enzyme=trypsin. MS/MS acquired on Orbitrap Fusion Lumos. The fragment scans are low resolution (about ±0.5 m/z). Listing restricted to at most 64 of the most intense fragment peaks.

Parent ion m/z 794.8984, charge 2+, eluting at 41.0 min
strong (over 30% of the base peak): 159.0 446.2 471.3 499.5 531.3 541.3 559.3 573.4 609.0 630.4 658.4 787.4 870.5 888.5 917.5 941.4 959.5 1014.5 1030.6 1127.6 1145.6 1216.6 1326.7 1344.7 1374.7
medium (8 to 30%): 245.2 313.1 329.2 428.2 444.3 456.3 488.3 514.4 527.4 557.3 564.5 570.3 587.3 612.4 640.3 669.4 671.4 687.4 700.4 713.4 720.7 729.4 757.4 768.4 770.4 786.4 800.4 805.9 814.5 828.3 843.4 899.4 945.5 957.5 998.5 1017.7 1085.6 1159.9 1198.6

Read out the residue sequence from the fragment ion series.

The precursor is at m/z 794.8984, its charge is 2+, and its neutral mass is 1587.782 Da.

The y-ion series, read from the C-terminus, with a start of 19.018 (water plus a proton):
y2 245.2: +226.2 = possibly E + P, or L/I + L/I
y? 444.3: +199.1 = possibly A + K/Q
y? 630.4: +186.1 = E(+57.02)
y? 1030.6: +400.2 = unidentified residues
End of the y ladder to MH+: 558.2 = unidentified residues

b ions: N-terminus first, starting mass one proton (1.007):
b? 446.2: +445.2 = unidentified residues
b? 559.3: +113.1 = L/I
b? 658.4: +99.1 = V
b? 787.4: +129.0 = E
b? 888.5: +101.1 = T
b? 959.5: +71.0 = A
b? 1145.6: +186.1 = E(+57.02)
b? 1216.6: +71.0 = A
b? 1344.7: +128.1 = possibly K/Q, or A + G
Remaining mass between the last b ion and MH+ - H2O: 226.1 = possibly E + P, or L/I + L/I

Together the steps give [445.2 Da]LVETAE[Carbamidomethyl]A[128.1 Da][226.2 Da], with each open stretch written as its mass. L stands for leucine or isoleucine, which have the same mass.

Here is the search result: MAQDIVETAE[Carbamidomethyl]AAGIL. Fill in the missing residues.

Gap 445.2 -> MAQD (445.163)
Gap 128.1 -> AG (128.059)
Gap 226.2 -> IL (226.168)
Calculated mass 1587.781 Da; observed 1587.782 Da.

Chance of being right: 90%
Assignments:
  1145.6 b10
  559.3 b5
  658.4 b6
  959.5 b9
  446.2 b4
  787.4 b7
  630.4 y6
  1216.6 b11
  1344.7 b13
  870.5 b8-H2O
  531.3 a5
  1030.6 y10
  1127.6 b10-H2O
  888.5 b8
  541.3 b5-H2O
  1326.7 b13-H2O
  1198.6 b11-H2O
  612.4 y6-H2O
  428.2 b4-H2O
  313.1 b3-H2O
  245.2 y2
  640.3 b6-H2O
  444.3 y5
  770.4 b7-NH3